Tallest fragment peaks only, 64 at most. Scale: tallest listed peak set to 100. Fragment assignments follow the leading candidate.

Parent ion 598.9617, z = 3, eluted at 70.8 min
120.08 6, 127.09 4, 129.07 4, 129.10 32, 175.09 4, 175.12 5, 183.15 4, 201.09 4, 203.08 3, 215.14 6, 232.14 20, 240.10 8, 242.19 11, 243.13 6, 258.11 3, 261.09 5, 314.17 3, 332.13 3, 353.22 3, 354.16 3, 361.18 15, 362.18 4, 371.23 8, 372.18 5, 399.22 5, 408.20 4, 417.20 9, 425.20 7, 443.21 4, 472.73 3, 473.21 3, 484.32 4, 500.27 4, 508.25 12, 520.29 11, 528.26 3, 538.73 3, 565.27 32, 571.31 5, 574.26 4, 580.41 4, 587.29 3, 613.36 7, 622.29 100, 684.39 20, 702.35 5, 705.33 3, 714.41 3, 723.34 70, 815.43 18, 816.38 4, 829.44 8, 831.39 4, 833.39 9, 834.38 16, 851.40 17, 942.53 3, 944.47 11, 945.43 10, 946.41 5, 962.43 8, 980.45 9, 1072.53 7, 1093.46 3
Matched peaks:
| m/z | ion |
|---|---|
| 175.12 | y1 |
| 232.14 | y2 |
| 361.18 | y3 |
| 508.25 | y4 |
| 565.27 | y5 |
| 622.29 | y6 |
| 723.34 | y7 |
| 362.18 | y7++ |
| 851.40 | y8 |
| 980.45 | y9 |
| 242.19 | b2 |
| 371.23 | b3 |
| 484.32 | b4 |
| 613.36 | b5 |
| 684.39 | b6 |
| 815.43 | b7 |
| 944.47 | b8 |
| 1072.53 | b9 |
| 587.29 | b10++ |
| 705.33 | y7-H2O |
| 833.39 | y8-H2O |
| 834.38 | y8-NH3 |
| 417.20 | y8-H2O++ |
| 962.43 | y9-H2O |
| 1093.46 | y10-H2O |
| 353.22 | b3-H2O |
| 528.26 | b9-NH3++ |
| 175.09 | int. AM-CO |
| 201.09 | int. EA |
| 203.08 | int. AM |
| 215.14 | int. EL-CO |
| 240.10 | int. EQ-H2O |
| 243.13 | int. EL |
| 258.11 | int. EQ |
| 261.09 | int. ME |
| 314.17 | int. LEA |
| 332.13 | int. EAM |
| 354.16 | int. ELE-H2O |
| 372.18 | int. ELE |
| 443.21 | int. ELEA |
| 500.27 | int. KELE |
| 120.08 | imm(F) |
Proposed peptide: LKELEAMEQTGGFEGR, confident, 99%
PTMs: none
Precursor mass error: +0.8 ppm
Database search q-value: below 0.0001
Protein match: Small ribosomal subunit protein uS2 (rpsB, P9WH39)
Protein positions: 114-129
Measured neutral mass: 1793.863 Da

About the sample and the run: The sample material stems from Mycobacterium tuberculosis H37Rv. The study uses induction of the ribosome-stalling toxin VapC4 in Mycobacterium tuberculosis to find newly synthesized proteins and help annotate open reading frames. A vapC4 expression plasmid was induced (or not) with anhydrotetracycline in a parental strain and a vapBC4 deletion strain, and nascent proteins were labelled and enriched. Protease for the digest: trypsin. The experiment used Orbitrap Eclipse as its mass spectrometer.